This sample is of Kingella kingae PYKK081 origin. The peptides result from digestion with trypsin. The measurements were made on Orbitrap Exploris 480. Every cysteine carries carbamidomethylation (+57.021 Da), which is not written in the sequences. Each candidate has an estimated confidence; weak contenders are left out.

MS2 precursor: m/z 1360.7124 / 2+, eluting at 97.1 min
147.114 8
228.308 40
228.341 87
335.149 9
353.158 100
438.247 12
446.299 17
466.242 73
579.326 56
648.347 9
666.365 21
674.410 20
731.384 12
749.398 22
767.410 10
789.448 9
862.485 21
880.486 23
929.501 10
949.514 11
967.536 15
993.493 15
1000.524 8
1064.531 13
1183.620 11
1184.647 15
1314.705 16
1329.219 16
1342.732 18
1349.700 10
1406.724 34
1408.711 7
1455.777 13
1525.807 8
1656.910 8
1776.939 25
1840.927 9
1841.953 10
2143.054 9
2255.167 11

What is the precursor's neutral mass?
2719.410 Da. Working: subtract the proton mass 1.00728 from the m/z, then multiply by 2.

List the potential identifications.
* TNHILSTLSSFLGTALAGM[Oxidation]DLDSLVK, very strong

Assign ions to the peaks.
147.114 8 y1
228.308 40 n/a
228.341 87 n/a
335.149 9 b3-H2O
353.158 100 b3
438.247 12 a4
446.299 17 y4
466.242 73 b4
579.326 56 b5
648.347 9 b6-H2O
666.365 21 b6
674.410 20 y6
731.384 12 n/a
749.398 22 b7-H2O
767.410 10 b7
789.448 9 y7
862.485 21 b8-H2O
880.486 23 b8
929.501 10 y9-CH4SO
949.514 11 b9-H2O
967.536 15 b9
993.493 15 y9
1000.524 8 n/a
1064.531 13 y10
1183.620 11 b11-H2O
1184.647 15 y23(2+)
1314.705 16 b12
1329.219 16 n/a
1342.732 18 y14-CH4SO
1349.700 10 y13
1406.724 34 y14
1408.711 7 n/a
1455.777 13 n/a
1525.807 8 b15-H2O
1656.910 8 b16
1776.939 25 y18-CH4SO
1840.927 9 y18
1841.953 10 n/a
2143.054 9 b21-NH3
2255.167 11 y22

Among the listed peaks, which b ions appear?
b3, b4, b5, b6, b7, b8, b9, b12 and b16.